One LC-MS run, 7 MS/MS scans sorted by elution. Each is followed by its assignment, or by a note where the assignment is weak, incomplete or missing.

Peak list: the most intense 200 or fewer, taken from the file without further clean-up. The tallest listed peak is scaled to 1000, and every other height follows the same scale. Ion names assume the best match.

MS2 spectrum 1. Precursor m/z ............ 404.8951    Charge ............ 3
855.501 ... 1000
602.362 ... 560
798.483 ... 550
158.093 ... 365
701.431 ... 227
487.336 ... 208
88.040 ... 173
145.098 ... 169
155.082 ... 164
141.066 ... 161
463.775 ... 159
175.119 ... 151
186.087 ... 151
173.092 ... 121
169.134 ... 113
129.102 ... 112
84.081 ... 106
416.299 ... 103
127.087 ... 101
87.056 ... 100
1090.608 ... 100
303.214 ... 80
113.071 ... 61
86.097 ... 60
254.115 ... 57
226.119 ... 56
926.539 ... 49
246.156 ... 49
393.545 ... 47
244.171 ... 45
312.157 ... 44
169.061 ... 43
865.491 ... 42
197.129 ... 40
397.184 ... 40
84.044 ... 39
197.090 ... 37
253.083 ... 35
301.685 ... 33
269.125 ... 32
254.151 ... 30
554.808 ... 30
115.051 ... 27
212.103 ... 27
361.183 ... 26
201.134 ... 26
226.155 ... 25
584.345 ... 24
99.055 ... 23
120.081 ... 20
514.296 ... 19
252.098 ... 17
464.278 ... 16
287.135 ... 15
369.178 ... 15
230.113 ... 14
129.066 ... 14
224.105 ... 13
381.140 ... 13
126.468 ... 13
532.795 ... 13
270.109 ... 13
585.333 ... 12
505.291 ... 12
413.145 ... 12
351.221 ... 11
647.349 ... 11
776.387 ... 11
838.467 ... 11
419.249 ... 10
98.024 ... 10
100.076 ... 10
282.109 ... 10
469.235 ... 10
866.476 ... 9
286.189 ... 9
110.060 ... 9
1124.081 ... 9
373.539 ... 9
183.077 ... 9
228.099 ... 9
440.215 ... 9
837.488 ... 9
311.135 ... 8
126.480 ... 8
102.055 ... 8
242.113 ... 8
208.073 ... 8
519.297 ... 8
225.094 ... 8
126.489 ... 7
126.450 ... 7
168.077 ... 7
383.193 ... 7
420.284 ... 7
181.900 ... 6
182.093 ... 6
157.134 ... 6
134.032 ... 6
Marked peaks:
immonium K-NH3	84.081
immonium L/I	86.097
a1	87.056
immonium D	88.040
int GP-CO	127.087
int AG	129.066
int AT-CO	145.098
int GP	155.082
a2	158.093
b2-H2O	168.077
b2-NH3	169.061
int PV-CO	169.134
int AT	173.092
y1	175.119
b2	186.087
int PV	197.129
int TAG-H2O	212.103
int AGP	226.119
int TAG	230.113
y4++	244.171
int GPV	254.151
b3-H2O	269.125
b3-NH3	270.109
y2-NH3	286.189
b3	287.135
y5++	301.685
y2	303.214
int PVD	312.157
y6++	351.221
int GPVD	369.178
int PVDA	383.193
b5-H2O	397.184
y3	416.299
y8-H2O++	419.249
y9++	463.775
y9++ iso1	464.278
y4	487.336
y10-H2O++	505.291
y10++	514.296
y5-NH3	585.333
y5	602.362
y6	701.431
y7	798.483
y8-H2O	837.488
y8	855.501
y9	926.539
Sequence: NATAGPVDALKR [99%]

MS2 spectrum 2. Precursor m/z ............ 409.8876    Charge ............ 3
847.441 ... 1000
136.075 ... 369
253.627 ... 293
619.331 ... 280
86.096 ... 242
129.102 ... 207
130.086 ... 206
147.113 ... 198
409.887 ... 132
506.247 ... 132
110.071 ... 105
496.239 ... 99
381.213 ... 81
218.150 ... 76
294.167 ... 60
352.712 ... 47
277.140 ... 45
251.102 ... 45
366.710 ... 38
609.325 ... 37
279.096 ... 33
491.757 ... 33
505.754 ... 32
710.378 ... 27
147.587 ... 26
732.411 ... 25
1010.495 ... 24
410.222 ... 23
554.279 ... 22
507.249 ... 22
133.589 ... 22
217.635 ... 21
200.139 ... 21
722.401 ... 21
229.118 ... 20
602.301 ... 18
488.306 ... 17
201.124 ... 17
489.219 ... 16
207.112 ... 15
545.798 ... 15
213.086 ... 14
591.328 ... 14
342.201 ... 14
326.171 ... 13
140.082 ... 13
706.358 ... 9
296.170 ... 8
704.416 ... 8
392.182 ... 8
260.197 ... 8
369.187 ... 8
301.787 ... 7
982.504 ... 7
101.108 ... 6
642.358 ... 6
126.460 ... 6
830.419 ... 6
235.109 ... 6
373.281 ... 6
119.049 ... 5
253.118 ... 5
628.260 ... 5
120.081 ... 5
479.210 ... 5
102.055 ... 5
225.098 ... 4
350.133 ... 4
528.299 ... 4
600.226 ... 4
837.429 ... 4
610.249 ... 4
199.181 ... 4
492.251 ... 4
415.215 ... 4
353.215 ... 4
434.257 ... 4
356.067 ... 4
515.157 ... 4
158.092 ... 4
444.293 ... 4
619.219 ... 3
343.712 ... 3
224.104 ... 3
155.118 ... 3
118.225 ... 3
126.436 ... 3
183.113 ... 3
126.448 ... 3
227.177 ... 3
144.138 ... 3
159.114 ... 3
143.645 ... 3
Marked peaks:
immonium L/I	86.096
immonium K	101.108
immonium E	102.055
immonium F	120.081
y1-H2O	129.102
y1-NH3	130.086
immonium Y	136.075
y1	147.113
a2	199.181
y2-H2O	200.139
y2-NH3	201.124
int YA-CO	207.112
y2	218.150
b2	227.177
int YA	235.109
y3	381.213
parent+++	409.887
parent+++ iso1	410.222
b7-H2O++	415.215
b8++	505.754
b7-NH3	830.419
b7	847.441
b8	1010.495
Sequence: LIREMFGYAK [30%] / VRLFSEDYAK [10%] / other [60%]

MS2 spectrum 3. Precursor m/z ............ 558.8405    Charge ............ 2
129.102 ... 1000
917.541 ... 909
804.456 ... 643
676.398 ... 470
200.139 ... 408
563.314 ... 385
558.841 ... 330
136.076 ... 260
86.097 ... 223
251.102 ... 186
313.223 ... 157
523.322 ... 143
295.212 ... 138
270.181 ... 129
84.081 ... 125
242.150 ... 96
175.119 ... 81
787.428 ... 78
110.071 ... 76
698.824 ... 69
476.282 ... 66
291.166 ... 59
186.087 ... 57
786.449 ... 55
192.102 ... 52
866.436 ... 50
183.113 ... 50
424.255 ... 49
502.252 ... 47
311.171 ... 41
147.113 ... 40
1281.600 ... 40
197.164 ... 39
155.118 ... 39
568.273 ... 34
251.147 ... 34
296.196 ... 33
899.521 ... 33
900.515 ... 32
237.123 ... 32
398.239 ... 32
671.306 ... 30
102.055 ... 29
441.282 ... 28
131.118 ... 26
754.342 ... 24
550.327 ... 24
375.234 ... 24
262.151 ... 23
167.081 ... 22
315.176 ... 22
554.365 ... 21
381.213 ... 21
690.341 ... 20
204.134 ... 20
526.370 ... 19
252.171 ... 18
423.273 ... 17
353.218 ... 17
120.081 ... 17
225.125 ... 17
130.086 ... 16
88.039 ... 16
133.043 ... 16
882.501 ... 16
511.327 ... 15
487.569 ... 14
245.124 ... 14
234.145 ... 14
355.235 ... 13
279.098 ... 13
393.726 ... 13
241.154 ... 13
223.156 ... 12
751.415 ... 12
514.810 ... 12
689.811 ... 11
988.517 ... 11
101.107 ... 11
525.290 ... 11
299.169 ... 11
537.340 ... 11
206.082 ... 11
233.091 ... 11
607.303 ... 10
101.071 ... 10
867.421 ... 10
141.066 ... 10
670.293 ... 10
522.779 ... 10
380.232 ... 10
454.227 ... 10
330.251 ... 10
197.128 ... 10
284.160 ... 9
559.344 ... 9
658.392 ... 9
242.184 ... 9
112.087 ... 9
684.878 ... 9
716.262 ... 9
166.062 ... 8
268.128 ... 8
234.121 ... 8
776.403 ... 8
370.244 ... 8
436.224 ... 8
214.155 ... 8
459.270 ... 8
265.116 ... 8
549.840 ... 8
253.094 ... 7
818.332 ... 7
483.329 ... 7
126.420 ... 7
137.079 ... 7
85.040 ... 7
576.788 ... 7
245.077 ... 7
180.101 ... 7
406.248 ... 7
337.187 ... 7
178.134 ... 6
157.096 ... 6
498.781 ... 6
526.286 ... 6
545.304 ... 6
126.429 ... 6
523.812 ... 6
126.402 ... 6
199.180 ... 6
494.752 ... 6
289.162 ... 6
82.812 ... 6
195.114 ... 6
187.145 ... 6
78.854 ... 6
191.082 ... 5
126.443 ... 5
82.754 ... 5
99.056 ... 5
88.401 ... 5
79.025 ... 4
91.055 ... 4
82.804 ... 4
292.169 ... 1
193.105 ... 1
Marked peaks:
immonium K-NH3	84.081
immonium L/I	86.097
immonium Q	101.071
immonium K	101.107
immonium R-NH3	112.087
y1	175.119
b2-NH3	183.113
b2	200.139
int LQ-CO	214.155
int LQ	242.150
int KL	242.184
y2-NH3	245.124
y2	262.151
b3-H2O	295.212
b3-NH3	296.196
b3	313.223
int LQL	355.235
int KLQ	370.244
y3	375.234
y7-H2O++	393.726
b4-H2O	423.273
b4-NH3	424.255
b4	441.282
y8++	459.270
y4	476.282
int KLQL	483.329
y9-NH3++	514.810
y9++	523.322
a5	526.370
b5-NH3	537.340
y5-H2O	545.304
parent-H2O++	549.840
parent-NH3++	550.327
b5	554.365
parent++	558.841
parent++ iso1	559.344
y5	563.314
y6-H2O	658.392
y6	676.398
y7-H2O	786.449
y7-NH3	787.428
y7	804.456
y8	917.541
Sequence: AKLQLSTLSR [99%]
Apparently also in the isolation window: DYDEERGEIGGYGSK, charge 3, m/z 558.91; its peaks: y1 147.113, y2 234.145, b2 279.098, y3 291.166, y4 454.227, y6 568.273, y9 867.421, y12 1281.600

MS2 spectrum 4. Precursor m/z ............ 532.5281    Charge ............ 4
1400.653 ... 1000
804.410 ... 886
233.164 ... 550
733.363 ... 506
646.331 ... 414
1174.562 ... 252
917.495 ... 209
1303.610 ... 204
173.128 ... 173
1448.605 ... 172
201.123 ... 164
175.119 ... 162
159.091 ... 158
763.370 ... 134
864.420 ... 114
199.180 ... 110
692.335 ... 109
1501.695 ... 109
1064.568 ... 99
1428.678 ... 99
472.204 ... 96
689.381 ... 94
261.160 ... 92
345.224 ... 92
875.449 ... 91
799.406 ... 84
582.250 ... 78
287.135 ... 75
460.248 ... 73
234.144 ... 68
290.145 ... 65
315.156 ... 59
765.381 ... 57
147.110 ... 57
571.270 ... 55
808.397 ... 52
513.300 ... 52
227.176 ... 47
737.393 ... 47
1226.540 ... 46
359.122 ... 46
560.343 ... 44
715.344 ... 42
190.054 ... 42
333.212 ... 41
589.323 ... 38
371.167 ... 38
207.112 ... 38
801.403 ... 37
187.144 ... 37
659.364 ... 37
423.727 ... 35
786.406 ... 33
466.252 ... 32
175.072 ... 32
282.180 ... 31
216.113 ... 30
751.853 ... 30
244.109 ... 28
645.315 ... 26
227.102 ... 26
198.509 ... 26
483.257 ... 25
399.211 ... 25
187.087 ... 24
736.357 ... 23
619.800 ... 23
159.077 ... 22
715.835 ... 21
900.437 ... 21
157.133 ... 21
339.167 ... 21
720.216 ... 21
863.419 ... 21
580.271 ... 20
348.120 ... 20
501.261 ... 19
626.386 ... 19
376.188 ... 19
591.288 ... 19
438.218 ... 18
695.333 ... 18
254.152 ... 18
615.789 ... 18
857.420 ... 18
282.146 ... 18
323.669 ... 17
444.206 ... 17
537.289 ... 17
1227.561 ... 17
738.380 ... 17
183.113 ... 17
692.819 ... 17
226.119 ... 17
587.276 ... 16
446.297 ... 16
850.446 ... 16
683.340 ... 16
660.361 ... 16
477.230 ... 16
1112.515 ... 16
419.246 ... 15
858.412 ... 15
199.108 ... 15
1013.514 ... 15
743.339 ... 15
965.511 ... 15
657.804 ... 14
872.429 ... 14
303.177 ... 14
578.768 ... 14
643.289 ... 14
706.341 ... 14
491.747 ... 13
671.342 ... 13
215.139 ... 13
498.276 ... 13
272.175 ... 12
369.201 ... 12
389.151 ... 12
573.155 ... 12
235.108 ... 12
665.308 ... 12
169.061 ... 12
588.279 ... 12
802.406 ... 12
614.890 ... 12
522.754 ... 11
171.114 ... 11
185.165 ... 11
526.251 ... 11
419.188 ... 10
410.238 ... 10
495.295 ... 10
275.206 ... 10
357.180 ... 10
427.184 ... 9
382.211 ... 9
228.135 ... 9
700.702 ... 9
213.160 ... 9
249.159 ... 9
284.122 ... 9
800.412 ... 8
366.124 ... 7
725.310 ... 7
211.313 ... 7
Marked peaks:
y1	175.119
a2	199.180
b2	227.176
int PEG	284.122
int TGQ	287.135
y2	290.145
y3	419.188
y6++	438.218
b5-H2O	495.295
b5	513.300
int PEGIE	526.251
y9-H2O++	578.768
b6	626.386
y10-H2O++	643.289
y14-NH3++	863.419
y15++	900.437
y9	1174.562
y10	1303.610
y11	1400.653
y12	1501.695
Sequence: ILTGQITPEGIEHYREDR [99%]
Apparently also in the isolation window: FLDENLVSK, charge 2, m/z 532.78; its peaks: y2 234.144, b2 261.160, y3 333.212, b3 376.188, y4 446.297, y5 560.343, y6 689.381, y7 804.410, y8 917.495

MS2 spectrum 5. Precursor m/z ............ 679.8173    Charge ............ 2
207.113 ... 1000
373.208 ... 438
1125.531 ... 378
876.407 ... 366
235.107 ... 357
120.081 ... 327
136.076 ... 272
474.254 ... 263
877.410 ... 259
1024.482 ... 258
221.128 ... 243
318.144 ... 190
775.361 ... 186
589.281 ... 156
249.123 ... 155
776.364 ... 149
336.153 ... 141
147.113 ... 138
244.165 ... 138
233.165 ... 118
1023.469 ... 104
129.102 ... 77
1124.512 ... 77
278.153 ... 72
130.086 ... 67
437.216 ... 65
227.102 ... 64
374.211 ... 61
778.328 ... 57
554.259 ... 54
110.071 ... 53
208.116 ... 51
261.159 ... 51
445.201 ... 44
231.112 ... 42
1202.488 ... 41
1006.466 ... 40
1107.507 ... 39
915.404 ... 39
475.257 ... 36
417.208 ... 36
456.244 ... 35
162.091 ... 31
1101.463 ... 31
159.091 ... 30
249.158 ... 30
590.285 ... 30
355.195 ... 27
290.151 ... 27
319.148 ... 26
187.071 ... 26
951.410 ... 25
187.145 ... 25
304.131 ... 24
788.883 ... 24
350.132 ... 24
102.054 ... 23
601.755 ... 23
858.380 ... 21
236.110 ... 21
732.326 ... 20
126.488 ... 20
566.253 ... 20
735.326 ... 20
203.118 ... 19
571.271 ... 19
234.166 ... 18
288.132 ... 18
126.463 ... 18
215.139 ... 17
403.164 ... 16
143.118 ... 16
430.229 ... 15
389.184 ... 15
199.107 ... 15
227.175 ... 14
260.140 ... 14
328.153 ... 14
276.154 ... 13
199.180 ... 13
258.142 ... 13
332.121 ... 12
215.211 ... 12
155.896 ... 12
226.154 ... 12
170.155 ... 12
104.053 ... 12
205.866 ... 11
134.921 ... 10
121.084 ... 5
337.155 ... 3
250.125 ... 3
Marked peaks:
immonium E	102.054
immonium F	120.081
immonium F iso1	121.084
y1-H2O	129.102
y1-NH3	130.086
y1	147.113
immonium W	159.091
int TP	199.107
a2	207.113
a2 iso1	208.116
int FT-CO	221.128
int PE	227.102
int FT-H2O	231.112
b2	235.107
b2 iso1	236.110
int FT	249.123
int FT iso1	250.125
y2-H2O	258.142
int TW-CO	260.140
y2	276.154
int TW	288.132
b3-H2O	318.144
b3-H2O iso1	319.148
b3	336.153
b3 iso1	337.155
y3-H2O	355.195
y3	373.208
y3 iso1	374.211
y4-H2O	456.244
y4	474.254
y4 iso1	475.257
y9-NH3++	554.259
b5-H2O	566.253
y5-H2O	571.271
y5	589.281
y5 iso1	590.285
y6	775.361
y6 iso1	776.364
y7	876.407
y7 iso1	877.410
y8	1023.469
y9-NH3	1107.507
y9	1124.512
Sequence: SFTFTWDTPEK [99%]

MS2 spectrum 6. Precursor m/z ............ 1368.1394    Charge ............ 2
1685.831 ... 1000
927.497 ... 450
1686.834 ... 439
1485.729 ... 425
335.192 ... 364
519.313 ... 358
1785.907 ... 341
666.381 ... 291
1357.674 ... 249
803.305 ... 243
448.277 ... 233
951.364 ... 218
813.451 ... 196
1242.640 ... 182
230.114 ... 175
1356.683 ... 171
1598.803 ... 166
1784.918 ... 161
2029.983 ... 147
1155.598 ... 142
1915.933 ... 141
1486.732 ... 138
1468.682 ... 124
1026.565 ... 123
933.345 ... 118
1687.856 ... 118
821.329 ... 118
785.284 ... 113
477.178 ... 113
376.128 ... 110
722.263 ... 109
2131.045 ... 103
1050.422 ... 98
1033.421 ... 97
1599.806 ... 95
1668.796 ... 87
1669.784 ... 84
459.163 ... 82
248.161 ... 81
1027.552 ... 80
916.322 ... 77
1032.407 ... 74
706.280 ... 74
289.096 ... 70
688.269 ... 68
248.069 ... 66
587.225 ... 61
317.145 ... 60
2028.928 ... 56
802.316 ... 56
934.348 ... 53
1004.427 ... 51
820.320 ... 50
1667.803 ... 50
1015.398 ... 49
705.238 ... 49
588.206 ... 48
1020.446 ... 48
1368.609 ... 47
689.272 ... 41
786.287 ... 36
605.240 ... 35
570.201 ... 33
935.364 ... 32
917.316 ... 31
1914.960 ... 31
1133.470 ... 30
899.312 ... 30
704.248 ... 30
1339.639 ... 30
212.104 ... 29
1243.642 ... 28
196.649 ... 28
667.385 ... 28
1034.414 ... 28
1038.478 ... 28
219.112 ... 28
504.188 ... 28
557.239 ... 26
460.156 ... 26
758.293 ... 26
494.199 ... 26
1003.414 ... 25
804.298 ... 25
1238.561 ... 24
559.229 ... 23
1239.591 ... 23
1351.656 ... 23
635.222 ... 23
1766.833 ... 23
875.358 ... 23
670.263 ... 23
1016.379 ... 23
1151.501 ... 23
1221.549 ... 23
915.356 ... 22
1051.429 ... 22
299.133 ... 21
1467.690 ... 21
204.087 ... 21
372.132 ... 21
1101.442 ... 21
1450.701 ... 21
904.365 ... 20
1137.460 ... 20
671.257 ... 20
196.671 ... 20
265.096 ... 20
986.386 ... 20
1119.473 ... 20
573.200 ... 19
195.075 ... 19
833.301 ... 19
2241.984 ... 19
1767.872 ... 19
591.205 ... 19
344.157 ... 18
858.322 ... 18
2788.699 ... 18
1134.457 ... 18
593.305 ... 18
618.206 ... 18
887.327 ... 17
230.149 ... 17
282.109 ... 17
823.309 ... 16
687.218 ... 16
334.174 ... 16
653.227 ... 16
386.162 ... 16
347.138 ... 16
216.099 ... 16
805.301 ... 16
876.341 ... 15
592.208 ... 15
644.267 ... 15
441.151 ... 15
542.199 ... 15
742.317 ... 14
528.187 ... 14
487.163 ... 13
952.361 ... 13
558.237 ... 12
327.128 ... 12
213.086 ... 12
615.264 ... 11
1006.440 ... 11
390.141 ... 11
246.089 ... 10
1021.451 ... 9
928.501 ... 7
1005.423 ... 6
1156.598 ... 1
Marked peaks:
b2-H2O	212.104
b2-NH3	213.086
int QS	216.099
int FA	219.112
b2	230.114
y2-H2O	230.149
int NM	246.089
int SC[+57.0215]	248.069
y2	248.161
int C[+57.0215]Q	289.096
b3-H2O	299.133
b3	317.145
y3	335.192
int QTN	344.157
int TNM	347.138
int C[+57.0215]QT-H2O	372.132
int QSC[+57.0215]	376.128
int C[+57.0215]QT	390.141
y4	448.277
b4-H2O	459.163
b4-NH3	460.156
b4	477.178
int QSC[+57.0215]Q	504.188
y5	519.313
b5-H2O	587.225
b5-NH3	588.206
b5	605.240
y6	666.381
y6 iso1	667.385
b6-H2O	688.269
b6-H2O iso1	689.272
b6	706.280
b7-H2O	802.316
b7-NH3	803.305
y7	813.451
b7	820.320
y8	927.497
y8 iso1	928.501
b8-H2O	933.345
b8-H2O iso1	934.348
b8	951.364
b8 iso1	952.361
y9	1026.565
b9-H2O	1032.407
b9-NH3	1033.421
b9	1050.422
b9 iso1	1051.429
b10-H2O	1119.473
b10	1137.460
y10	1155.598
y10 iso1	1156.598
y11	1242.640
y11 iso1	1243.642
y12-NH3	1339.639
y12	1356.683
y13-H2O	1467.690
y13-NH3	1468.682
y13	1485.729
y13 iso1	1486.732
y14	1598.803
y14 iso1	1599.806
y15-H2O	1667.803
y15-NH3	1668.796
y15	1685.831
y15 iso1	1686.834
y16-NH3	1767.872
y16	1784.918
y16 iso1	1785.907
y17	1915.933
y18	2029.983
y19	2131.045
Sequence: TQSC[+57.0215]QTNMVSLENSEVNFFALSTK [99%]

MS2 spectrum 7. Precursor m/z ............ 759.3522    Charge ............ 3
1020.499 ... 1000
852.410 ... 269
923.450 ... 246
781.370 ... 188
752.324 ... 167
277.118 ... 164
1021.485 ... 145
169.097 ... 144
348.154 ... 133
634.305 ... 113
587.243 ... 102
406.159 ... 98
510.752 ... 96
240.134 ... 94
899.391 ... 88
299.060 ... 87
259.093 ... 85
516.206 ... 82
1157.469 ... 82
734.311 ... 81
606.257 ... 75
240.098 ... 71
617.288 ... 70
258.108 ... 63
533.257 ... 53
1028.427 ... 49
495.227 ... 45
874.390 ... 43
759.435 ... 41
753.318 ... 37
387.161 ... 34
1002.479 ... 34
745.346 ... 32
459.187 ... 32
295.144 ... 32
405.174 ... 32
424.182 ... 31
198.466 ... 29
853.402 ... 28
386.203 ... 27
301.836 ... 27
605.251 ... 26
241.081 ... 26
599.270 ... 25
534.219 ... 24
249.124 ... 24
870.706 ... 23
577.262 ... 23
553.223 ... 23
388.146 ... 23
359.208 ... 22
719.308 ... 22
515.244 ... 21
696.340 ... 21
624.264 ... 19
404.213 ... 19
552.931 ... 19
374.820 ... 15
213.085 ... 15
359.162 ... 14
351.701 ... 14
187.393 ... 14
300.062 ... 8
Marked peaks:
int PA	169.097
b2-H2O	240.098
int PAA	240.134
b2-NH3	241.081
int FT	249.124
b2	258.108
int EE	259.093
int FE	277.118
int FF	295.144
int FEA	348.154
y3-H2O	386.203
b3-H2O	387.161
b3-NH3	388.146
y3	404.213
b3	405.174
int FEE	406.159
int FEAF	495.227
y9++	510.752
y4-H2O	515.244
b4-H2O	516.206
y4	533.257
b4	534.219
a5	577.262
b5-H2O	587.243
b5	605.251
int PAAFTE	617.288
y5	634.305
b6-H2O	734.311
b6	752.324
y6	781.370
y7	852.410
b7	899.391
y8	923.450
y9-H2O	1002.479
y9	1020.499
b8	1028.427
b9	1157.469
Sequence: EQFEAFFEEVPAAFTEQEK [99%]

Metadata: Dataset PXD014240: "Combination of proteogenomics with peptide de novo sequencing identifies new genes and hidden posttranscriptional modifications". Taxon: Sordaria macrospora. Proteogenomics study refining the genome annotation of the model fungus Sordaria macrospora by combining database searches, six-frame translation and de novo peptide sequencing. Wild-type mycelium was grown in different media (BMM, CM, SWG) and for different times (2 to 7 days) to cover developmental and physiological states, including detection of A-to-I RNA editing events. Recorded for this sample: strain: R19027 (wild type); genotype: wild type; genome: PRJNA391581; material: mycelium; time: 7 days; medium: BMM liquid medium; method: trypsin digestion, pH 8. Digestion was done with trypsin.